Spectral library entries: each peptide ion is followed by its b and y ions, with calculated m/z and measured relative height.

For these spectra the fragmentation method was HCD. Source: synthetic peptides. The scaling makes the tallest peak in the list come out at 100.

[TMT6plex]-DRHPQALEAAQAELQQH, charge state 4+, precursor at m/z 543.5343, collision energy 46
156.077:100 = y1
251.153:2 = b2^2+
284.135:7 = y2
288.494:1 = b5^3+
312.173:2 = b6^3+
319.682:4 = b3^2+
345.197:58 = b1
368.209:6 = b4^2+
412.194:3 = y3
432.238:31 = b5^2+
440.240:3 = b10^3+
467.756:47 = b6^2+
501.298:7 = b2
524.298:33 = b7^2+
525.278:8 = y4
588.820:81 = b8^2+
624.338:32 = b9^2+
638.357:4 = b3
654.321:2 = y5
659.857:8 = b10^2+
723.886:2 = b11^2+
725.358:2 = y6
934.506:2 = b6
1047.590:1 = b7

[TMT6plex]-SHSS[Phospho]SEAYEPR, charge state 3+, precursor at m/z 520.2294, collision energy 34
175.119:30 = y1
227.634:34 = b2^2+
271.150:13 = b3^2+
272.172:100 = y2
317.202:9 = b1
354.649:8 = b4^2+
401.214:14 = y3
454.261:51 = b2
462.687:12 = b6^2+
498.205:9 = b7^2+
541.293:6 = b3
564.278:46 = y4
635.315:58 = y5
764.357:21 = y6
851.389:10 = y7

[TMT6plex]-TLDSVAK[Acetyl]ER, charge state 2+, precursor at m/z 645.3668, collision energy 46
175.119:100 = y1
304.162:11 = y2
331.218:43 = b1
444.302:15 = b2
474.267:7 = y3
545.304:10 = y4
559.329:78 = b3
644.373:5 = y5
646.361:56 = b4
731.405:41 = y6
745.429:19 = b5
816.466:11 = b6
846.432:5 = y7
959.516:4 = y8

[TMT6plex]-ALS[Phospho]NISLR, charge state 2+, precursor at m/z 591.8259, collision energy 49
175.119:100 = y1
288.203:15 = y2
301.207:63 = b1
375.235:13 = y3
414.291:23 = b2
488.319:7 = y4
602.362:6 = y5

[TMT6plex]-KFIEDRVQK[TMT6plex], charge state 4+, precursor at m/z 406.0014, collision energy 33
179.636:2 = b1^2+
253.170:6 = b2^2+
309.712:4 = b3^2+
340.201:1 = b6^3+
358.265:16 = b1
372.891:1 = y7^3+
373.224:1 = b7^3+
376.276:8 = y1
380.256:9 = y4^2+
421.913:7 = y8^3+
431.747:1 = b5^2+
437.769:28 = y5^2+
502.290:100 = y6^2+
504.334:4 = y2
505.334:14 = b2
509.798:1 = b6^2+
558.832:24 = y7^2+
559.332:15 = b7^2+
603.403:2 = y3
632.367:5 = y8^2+

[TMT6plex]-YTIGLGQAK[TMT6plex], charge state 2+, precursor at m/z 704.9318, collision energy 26
393.234:50 = b1
494.281:50 = b2
607.365:50 = b3
632.393:50 = y4
802.498:100 = y6
1016.630:50 = y8

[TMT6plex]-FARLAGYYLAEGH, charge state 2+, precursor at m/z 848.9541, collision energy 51
156.077:100 = y1
213.098:28 = y2
342.141:2 = y3
377.239:25 = b1
413.178:1 = y4
423.263:3 = b6^2+
448.276:12 = b2
504.795:2 = b7^2+
604.377:4 = b3
788.498:1 = b5
845.519:4 = b6
1008.583:1 = b7